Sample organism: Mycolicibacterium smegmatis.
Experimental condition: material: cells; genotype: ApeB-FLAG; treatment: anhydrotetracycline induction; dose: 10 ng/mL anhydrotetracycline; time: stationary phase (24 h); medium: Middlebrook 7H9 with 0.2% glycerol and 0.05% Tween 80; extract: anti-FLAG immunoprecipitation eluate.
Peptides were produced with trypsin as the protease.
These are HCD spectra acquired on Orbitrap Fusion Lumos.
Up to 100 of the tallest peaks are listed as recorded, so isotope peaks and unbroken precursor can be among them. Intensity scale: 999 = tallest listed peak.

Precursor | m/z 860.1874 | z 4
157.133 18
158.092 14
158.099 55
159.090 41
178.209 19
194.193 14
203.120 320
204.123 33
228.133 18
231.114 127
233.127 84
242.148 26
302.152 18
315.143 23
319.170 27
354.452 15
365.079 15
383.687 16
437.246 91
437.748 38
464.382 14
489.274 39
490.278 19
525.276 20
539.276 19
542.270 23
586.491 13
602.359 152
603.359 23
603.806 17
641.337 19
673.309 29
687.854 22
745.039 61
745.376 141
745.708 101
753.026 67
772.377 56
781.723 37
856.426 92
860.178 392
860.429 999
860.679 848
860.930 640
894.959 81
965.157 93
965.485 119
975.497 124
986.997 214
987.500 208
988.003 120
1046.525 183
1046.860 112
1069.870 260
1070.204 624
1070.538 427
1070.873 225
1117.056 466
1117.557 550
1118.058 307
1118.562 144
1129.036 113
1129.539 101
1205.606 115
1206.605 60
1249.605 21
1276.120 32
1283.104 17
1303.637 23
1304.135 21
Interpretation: unknown